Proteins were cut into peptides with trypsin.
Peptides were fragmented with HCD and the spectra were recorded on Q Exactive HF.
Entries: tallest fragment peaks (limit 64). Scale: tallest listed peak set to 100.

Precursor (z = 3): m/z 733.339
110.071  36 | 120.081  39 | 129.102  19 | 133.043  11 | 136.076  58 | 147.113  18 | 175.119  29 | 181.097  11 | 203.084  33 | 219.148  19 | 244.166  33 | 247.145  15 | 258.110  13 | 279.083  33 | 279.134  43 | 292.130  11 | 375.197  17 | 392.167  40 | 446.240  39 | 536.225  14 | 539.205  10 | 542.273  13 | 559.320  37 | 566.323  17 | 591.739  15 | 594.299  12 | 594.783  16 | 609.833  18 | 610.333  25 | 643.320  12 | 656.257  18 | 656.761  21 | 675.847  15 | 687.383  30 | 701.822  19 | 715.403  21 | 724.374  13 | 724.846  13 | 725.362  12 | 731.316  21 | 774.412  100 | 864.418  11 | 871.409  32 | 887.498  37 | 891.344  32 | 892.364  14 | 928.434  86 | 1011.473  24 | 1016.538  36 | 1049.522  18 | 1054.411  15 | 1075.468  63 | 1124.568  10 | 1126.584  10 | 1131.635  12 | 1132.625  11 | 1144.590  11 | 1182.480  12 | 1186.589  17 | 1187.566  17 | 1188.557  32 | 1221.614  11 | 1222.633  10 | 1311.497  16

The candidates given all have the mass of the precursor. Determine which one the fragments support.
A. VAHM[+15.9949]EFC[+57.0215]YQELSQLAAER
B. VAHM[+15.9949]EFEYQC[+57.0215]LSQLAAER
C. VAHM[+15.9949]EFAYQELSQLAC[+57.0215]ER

Choice A (VAHM[+15.9949]EFC[+57.0215]YQELSQLAAER). b and y ions matched: 16 for A, 10 for B and 2 for C.

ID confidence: almost certain, 99%
Assigned peaks: 175.12: y(1)+ | 375.20: y(3)+ | 446.24: y(4)+ | 559.32: y(5)+ | 687.38: y(6)+ | 774.41: y(7)+ | 887.50: y(8)+ | 1016.54: y(9)+ | 1144.59: y(10)+ | 731.32: b(6)+ | 891.34: b(7)+ | 1054.41: b(8)+ | 1182.48: b(9)+ | 591.74: b(9)++ | 1311.50: b(10)+ | 656.26: b(10)++ | 1126.58: y(10)-H2O+ | 110.07: imm H | 120.08: imm F | 133.04: imm C(cam) | 136.08: imm Y | 656.76: b(10)++ iso1
Apparently also in the isolation window: M[+15.9949]MLM[+15.9949]GPMTGFYR (2+, m/z 733.81): 279.08: b(2)+ | 392.17: b(3)+ | 539.21: b(4)+ | 542.27: y(4)+ | 643.32: y(5)+ | 871.41: y(7)+ | 928.43: y(8)+ | 1075.47: y(9)+ | 1188.56: y(10)+